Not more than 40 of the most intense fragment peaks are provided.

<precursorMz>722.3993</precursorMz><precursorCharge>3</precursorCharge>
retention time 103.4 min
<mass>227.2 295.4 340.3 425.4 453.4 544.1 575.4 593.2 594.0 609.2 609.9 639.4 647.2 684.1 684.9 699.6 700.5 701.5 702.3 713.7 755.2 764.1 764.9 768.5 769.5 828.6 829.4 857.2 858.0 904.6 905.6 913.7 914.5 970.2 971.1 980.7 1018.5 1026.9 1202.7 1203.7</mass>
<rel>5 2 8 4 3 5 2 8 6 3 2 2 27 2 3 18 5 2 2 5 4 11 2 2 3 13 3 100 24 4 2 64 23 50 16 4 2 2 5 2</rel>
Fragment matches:
- 544.1: y9(2+)
- 593.2: y10(2+) +V
- 699.6: y12(2+) +PD
- 764.1: y13(2+) +E
- 828.6: y14(2+) +E
- 857.2: y15(2+) +G
- 913.7: y16(2+) +I
- 970.2: y17(2+) +I
- 647.2: y17(3+)
- 684.9: y18(3+) +L
- 227.2: b2 +IL
- 340.3: b3 +I
- 453.4: b4 +I
- 639.4: b6 +GE
- 768.5: b7 +E
- 980.7: b9 +PD
- 904.6: y16-H2O(2+)
- 425.4: a4
Suggested sequence: ILIIGEEPDVPYERPPLSK
Chance of being right: 99%
Modifications: none | Molecular formula: C100H161N23O30 | Precursor error: -0.9 ppm | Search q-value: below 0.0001 | Neutral mass: 2164.176 Da

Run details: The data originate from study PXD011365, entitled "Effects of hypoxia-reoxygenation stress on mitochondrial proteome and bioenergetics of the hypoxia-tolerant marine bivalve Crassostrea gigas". Derived from Magallana gigas. Conditions of this sample: material: gill mitochondria; extract: phosphoprotein-enriched mitochondrial proteins. The peptides result from digestion with trypsin. Fragmentation | CID. MS2 resolution: low (0.5 m/z tolerance).